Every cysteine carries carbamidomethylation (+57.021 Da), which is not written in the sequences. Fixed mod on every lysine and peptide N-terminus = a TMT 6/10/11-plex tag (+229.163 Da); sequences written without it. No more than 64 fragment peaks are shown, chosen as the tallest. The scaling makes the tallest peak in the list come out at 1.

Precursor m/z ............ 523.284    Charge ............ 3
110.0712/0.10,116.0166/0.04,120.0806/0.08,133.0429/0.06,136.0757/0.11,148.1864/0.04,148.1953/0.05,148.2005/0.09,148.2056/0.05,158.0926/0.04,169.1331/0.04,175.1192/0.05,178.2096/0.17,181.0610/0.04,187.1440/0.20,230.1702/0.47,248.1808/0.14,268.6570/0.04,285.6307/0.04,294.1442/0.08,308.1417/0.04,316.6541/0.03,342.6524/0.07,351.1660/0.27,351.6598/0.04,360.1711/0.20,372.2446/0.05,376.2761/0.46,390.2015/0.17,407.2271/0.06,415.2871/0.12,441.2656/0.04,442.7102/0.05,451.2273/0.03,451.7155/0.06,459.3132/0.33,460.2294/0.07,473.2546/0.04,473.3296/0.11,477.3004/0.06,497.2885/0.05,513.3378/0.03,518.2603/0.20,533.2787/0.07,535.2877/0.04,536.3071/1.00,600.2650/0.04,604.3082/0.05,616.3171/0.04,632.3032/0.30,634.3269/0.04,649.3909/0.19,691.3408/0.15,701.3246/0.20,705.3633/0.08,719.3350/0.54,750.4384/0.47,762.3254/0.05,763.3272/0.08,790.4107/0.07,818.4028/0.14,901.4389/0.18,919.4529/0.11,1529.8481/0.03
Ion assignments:
mz,ion
133.0429,imm. C(cam)
230.1702,tag ion
268.6570,y_2++
376.2761,y_1
390.2015,b_1
518.2603,b_2
536.3071,y_2
604.3082,a_3
632.3032,b_3
649.3909,y_3
691.3408,a_4
701.3246,b_4-H2O
719.3350,b_4
750.4384,y_4
790.4107,a_5
818.4028,b_5
901.4389,b_6-H2O
919.4529,b_6
Assignment: CQNSVTICK
Probability: 99%
Molecular formula: C59[13C]8H116N16[15N]2O20S2
Calculated monoisotopic mass: 1566.8264 Da
Explained intensity: 57%
Bond coverage: 8 of 8
Protein match: Thrombospondin 1 (THBS1, A0ABI7YQD1)
Protein positions: 341-349
Neutral mass: 1566.830 Da

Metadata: The sample material stems from Felis catus. Proteins were cut into peptides with trypsin. Data were collected on Orbitrap Fusion Lumos.